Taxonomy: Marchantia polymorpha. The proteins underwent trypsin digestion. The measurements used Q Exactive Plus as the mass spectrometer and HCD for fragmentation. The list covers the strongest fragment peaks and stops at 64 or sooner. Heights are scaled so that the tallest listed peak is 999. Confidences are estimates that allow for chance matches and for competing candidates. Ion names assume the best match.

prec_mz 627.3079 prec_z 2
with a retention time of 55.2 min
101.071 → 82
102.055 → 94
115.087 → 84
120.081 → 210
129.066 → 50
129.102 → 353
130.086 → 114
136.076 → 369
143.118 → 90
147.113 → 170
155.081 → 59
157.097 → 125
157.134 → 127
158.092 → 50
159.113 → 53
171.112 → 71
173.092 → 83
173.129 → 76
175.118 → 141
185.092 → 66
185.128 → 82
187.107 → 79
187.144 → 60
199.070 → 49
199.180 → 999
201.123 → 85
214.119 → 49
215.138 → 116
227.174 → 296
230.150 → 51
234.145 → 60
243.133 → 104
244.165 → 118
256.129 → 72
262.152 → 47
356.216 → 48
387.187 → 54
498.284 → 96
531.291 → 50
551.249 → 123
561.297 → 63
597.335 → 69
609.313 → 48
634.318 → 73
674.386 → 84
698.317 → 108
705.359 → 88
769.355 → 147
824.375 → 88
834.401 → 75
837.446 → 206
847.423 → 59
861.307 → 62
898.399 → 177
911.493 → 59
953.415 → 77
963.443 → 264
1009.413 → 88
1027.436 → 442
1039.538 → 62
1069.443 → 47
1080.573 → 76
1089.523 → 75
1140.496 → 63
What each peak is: imm(Q) at 101.071, imm(E) at 102.055, imm(F) at 120.081, y1-H2O at 129.102, y1-NH3 at 130.086, y1 at 147.113, a2 at 199.180, b2 at 227.174, b3 at 356.216, y3-NH3 at 387.187, y4 at 551.249, y5-CH4SO at 634.318, y5 at 698.317, y6-CH4SO at 705.359, y6 at 769.355, y7-CH4SO at 834.401, y7 at 898.399, y8-CH4SO at 963.443, y8 at 1027.436
Proposed sequence: LIEEAFM[Oxidation]QEK - 0.99
Formula: C55H88N12O19S | Error: +0.2 ppm | Explained intensity: 51% | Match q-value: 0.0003 | Observed mass: 1252.601 Da